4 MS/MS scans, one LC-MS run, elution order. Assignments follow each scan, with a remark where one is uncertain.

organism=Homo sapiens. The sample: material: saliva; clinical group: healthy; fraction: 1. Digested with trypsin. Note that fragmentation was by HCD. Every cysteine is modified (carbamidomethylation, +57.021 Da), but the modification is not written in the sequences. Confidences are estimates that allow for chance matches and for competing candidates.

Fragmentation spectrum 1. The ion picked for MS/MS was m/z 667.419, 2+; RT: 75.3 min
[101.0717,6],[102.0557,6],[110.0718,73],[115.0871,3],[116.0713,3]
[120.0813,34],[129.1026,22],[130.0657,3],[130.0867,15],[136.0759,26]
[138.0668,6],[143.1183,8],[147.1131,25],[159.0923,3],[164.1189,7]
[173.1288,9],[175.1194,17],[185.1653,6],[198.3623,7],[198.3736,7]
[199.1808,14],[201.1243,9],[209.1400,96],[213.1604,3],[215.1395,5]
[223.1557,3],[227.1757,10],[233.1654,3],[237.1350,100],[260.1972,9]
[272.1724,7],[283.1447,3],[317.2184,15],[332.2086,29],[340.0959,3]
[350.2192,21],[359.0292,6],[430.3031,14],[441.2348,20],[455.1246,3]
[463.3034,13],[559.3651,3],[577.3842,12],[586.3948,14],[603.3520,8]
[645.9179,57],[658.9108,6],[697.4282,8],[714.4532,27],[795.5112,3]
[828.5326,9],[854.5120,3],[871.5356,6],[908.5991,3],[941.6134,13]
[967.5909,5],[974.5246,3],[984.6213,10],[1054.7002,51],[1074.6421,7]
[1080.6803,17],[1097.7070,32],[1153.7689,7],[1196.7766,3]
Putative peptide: HVLLR[Deamidated]QGVLGIK - 0.70 / HVLLRQ[Deamidated]GVLGIK - 0.30
Assigned peaks, taking the likeliest candidate: Q immonium at 101.07, H immonium at 110.07, y1-H2O at 129.10, y1-NH3 at 130.09, y1 at 147.11, int VL-CO at 185.17, int LL-CO at 199.18, a2 at 209.14, int VL at 213.16, int LL at 227.18, b2 at 237.14, y2 at 260.20, y3 at 317.22, b3-H2O at 332.21, b3 at 350.22, y4 at 430.30, b4 at 463.30, y6 at 586.39, precursor-NH3++ at 658.91, y7-NH3 at 697.43, y7 at 714.45, y8-NH3 at 854.51, y8 at 871.54, y9-NH3 at 967.59, y9 at 984.62, b10 at 1074.64, y10-NH3 at 1080.68, y10 at 1097.71, y11 at 1196.78

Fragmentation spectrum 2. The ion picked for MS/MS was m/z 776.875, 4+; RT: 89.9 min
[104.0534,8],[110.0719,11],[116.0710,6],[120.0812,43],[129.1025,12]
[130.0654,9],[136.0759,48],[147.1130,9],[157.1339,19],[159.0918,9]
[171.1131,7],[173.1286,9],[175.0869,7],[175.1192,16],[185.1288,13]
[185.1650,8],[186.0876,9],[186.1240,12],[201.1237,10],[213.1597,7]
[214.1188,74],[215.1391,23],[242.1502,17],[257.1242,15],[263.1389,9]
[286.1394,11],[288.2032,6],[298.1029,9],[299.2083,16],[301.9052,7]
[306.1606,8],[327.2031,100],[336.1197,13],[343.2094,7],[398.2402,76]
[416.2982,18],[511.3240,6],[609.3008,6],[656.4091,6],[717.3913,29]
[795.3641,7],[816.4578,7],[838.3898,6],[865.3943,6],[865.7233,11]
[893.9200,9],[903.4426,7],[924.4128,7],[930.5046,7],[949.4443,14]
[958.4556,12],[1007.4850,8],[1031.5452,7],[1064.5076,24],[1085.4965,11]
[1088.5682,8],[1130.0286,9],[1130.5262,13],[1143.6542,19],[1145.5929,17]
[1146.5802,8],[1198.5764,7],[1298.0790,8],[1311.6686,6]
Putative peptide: [Carbamyl]-GLLALGDYMNVQCHACIGGTNVGEDIRK - 0.99
Assigned peaks: M immonium at 104.05, H immonium at 110.07, y1-H2O at 129.10, Y immonium at 136.08, y1 at 147.11, int LA-CO at 157.13, int LG at 171.11, int LA at 185.13, a2 at 186.12, b2 at 214.12, int ALG at 242.15, int LGD at 286.14, a3 at 299.21, b3 at 327.20, int GDY at 336.12, b4 at 398.24, y3 at 416.30, b5 at 511.32, y6 at 717.39, y7 at 816.46, y23+++ at 865.39, y23+++ isotope at 865.72, y16++ at 893.92, y8 at 930.50, y17-NH3++ at 949.44, y18++ at 1007.49, y9 at 1031.55, y19++ at 1064.51, y10 at 1088.57, y20++ at 1130.03, y20++ isotope at 1130.53, y11 at 1145.59

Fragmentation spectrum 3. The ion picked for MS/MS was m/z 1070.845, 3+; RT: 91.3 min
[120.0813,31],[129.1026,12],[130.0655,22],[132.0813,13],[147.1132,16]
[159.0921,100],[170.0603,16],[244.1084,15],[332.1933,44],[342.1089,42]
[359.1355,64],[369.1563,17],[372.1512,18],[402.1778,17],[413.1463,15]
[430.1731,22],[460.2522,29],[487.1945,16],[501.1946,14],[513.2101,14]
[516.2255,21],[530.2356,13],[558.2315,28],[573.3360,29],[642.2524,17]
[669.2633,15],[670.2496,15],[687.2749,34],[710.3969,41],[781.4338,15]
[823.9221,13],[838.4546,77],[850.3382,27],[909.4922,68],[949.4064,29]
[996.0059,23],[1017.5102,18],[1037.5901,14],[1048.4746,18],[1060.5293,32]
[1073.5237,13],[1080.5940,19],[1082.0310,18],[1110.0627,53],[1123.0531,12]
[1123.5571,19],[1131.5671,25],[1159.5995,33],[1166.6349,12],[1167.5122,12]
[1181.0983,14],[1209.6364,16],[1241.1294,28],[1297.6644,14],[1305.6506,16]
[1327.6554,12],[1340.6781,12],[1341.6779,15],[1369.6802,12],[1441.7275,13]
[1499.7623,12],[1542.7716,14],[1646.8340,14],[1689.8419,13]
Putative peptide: WGDAGAEYVVESTGVFTTMEK[Carbamyl]AGAHLQGGAK - 0.99
Assigned peaks: F immonium at 120.08, y1-H2O at 129.10, y1 at 147.11, W immonium at 159.09, b2 at 244.11, y4 at 332.19, b3 at 359.14, a4 at 402.18, b4 at 430.17, y5 at 460.25, b5 at 487.19, a6 at 530.24, b6 at 558.23, y6 at 573.34, b7-H2O at 669.26, b7 at 687.27, y7 at 710.40, y8 at 781.43, y9 at 838.45, b8 at 850.34, y10 at 909.49, b9 at 949.41, y20++ at 1017.51, b10 at 1048.47, y21-NH3++ at 1073.52, y11 at 1080.59, y21++ at 1082.03, y22-NH3++ at 1123.05, y22-NH3++ isotope at 1123.56, y22++ at 1131.57, y23++ at 1181.10, y12 at 1209.64, y13 at 1340.68, y13 isotope at 1341.68, y14 at 1441.73, y15 at 1542.77, y16 at 1689.84

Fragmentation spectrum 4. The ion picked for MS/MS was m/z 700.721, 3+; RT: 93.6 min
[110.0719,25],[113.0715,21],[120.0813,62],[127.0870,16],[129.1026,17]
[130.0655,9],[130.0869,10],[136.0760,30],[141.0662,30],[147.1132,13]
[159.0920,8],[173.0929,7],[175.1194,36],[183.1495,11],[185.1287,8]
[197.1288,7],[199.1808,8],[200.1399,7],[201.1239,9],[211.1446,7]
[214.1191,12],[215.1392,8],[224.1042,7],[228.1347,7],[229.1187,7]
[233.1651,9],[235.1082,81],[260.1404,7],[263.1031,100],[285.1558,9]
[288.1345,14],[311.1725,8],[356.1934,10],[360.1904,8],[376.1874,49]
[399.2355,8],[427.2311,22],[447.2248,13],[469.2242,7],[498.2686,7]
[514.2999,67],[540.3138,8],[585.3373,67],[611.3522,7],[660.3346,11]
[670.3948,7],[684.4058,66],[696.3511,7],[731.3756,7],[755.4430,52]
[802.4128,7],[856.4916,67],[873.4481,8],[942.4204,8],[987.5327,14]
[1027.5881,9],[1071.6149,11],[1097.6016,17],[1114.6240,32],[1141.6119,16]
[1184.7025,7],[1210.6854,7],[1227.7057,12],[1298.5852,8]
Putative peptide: DFLAGGVAAAISK[Carbamyl]TAVAPIER - 0.99
Assigned peaks: F immonium at 120.08, int TA at 173.09, y1 at 175.12, int PI-CO at 183.15, int LA at 185.13, int IS at 201.12, int PI at 211.14, int GGV at 214.12, int GVA at 228.13, a2 at 235.11, b2 at 263.10, int AGGV at 285.16, int SK[Carbamyl]T at 360.19, b3 at 376.19, y3-H2O at 399.24, b4 at 447.22, y4 at 514.30, y5 at 585.34, b7 at 660.33, y6 at 684.41, b8 at 731.38, y7 at 755.44, b9 at 802.41, y8 at 856.49, b10 at 873.45, y9 at 1027.59, y10-NH3 at 1097.60, y10 at 1114.62, y11-NH3 at 1210.69, y11 at 1227.71